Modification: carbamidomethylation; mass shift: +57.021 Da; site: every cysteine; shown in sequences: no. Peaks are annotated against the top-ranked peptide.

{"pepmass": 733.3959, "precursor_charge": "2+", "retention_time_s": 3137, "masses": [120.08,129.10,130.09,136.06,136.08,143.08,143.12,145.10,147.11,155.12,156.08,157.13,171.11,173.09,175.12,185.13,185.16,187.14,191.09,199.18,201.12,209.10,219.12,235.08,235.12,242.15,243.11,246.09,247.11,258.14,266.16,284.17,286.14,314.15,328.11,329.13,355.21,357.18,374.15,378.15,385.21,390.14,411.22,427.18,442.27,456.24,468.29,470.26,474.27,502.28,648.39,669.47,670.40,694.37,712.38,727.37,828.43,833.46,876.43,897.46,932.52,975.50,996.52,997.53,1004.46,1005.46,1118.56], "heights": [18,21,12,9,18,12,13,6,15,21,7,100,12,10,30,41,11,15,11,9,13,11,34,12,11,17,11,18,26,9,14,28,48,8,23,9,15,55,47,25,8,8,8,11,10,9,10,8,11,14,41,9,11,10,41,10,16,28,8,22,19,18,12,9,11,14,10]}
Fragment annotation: y1-H2O 129.10, y1-NH3 130.09, y1 147.11, a2 157.13, b2 185.13, b3 242.15, y2-H2O 266.16, y2 284.17, IGD internal 286.14, y3 355.21, b4 357.18, GDIV internal 385.21, a5 442.27, y4 468.29, b5 470.26, y6-CH4SO 648.39, y6 712.38, b9-H2O 833.46, y8 897.46
Proposed peptide: AIGDIVGQPM[Oxidation]LAHK
Confidence: near certain, 98%
Source protein: Dihydrolipoyl dehydrogenase (lpdA, B4F0Y6)
Location: 310-323
Organism: Proteus mirabilis
Measured neutral mass: 1464.777 Da

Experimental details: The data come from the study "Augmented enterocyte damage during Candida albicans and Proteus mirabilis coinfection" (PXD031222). Organisms in this study: Candida albicans and Proteus mirabilis HI4320. The digestion used trypsin. Instrument used: Q Exactive HF.